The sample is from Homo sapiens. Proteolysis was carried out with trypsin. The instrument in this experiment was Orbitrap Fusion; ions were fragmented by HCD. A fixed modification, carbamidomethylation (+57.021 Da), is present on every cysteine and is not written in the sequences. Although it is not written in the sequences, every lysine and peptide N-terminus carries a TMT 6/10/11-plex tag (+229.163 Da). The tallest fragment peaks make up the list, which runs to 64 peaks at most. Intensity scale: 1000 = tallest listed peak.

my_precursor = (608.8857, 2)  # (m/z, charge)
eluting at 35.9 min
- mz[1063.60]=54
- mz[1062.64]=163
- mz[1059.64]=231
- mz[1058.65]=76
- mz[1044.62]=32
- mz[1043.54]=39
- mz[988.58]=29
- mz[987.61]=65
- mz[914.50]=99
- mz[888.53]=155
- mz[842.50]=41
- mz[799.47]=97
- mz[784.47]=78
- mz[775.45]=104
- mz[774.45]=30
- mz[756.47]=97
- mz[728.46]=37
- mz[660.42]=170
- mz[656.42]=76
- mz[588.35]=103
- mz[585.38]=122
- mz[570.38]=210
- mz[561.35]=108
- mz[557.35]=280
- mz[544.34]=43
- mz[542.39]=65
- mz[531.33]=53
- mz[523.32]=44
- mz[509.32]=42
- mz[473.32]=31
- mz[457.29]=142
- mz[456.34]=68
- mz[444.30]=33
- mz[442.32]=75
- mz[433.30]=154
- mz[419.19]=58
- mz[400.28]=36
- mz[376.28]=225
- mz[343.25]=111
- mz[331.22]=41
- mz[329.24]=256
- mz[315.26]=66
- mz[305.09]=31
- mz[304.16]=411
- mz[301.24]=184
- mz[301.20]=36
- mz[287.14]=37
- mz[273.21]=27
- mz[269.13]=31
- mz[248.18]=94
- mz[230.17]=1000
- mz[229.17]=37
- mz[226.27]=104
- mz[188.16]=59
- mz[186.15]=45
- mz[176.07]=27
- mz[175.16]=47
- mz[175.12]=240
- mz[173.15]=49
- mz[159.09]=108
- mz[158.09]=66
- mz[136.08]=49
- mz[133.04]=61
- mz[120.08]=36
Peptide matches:
  VIDVQGK | near certain
Modifications: only the fixed ones
Formula: C49[13C]8H99N11[15N]2O15
Monoisotopic mass: 1215.7593 Da
Precursor error: -2.0 ppm
Source protein: Sorting nexin-25 (SNX25, Q9H3E2)
Protein's organism: Homo sapiens
Stretches of unproven order: none
Identified fragments: {"intact tag": 230.17, "b3": 557.35, "b1": 329.24, "y1": 376.28, "a1": 301.24, "y4": 660.42, "y6": 888.53, "y2": 433.30, "y3": 561.35, "y5": 775.45, "b5": 784.47, "b4": 656.42, "b2": 442.32, "y3-NH3": 544.34}